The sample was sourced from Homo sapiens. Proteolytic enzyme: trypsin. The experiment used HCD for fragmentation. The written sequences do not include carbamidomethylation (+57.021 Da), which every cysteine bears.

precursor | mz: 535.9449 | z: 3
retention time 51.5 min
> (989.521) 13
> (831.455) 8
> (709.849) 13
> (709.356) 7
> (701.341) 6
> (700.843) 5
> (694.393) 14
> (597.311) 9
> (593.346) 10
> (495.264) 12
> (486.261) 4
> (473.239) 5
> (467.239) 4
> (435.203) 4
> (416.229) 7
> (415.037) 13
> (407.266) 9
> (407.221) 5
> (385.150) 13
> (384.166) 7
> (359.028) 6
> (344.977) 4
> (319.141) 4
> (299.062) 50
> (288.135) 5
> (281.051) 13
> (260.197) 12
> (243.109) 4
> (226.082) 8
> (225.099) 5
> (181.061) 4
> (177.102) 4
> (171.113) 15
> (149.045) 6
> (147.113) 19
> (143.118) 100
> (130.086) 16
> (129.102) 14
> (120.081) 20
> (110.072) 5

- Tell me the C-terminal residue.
  Lysine [K].

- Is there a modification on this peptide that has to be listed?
  None to report.

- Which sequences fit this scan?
  #1 GIQNGFGTHTWFLK, 99%

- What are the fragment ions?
  110.072 is immonium H, 120.081 is immonium F, 129.102 is y1-H2O, 130.086 is y1-NH3, 143.118 is a2, 147.113 is y1, 171.113 is b2, 243.109 is QN internal, 260.197 is y2, 288.135 is TW internal, 319.141 is NGF internal, 407.221 is y6-H2O^2+, 407.266 is y3, 416.229 is y6^2+, 435.203 is TWF internal, 486.261 is y8-H2O^2+, 495.264 is y8^2+, 593.346 is y4, 597.311 is y10^2+, 694.393 is y5, 709.356 is y12-H2O^2+, 709.849 is y12-NH3^2+, 831.455 is y6, 989.521 is y8

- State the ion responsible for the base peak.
  The m/z 143.118 peak is a2, meaning the first 2 residues (GI), charge 1+, minus CO.

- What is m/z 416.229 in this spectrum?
  m/z 416.229 is y6^2+: the last 6 residues (HTWFLK), charge 2+.

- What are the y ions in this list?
  y1, y2, y3, y4, y5, y6, y8 and y10.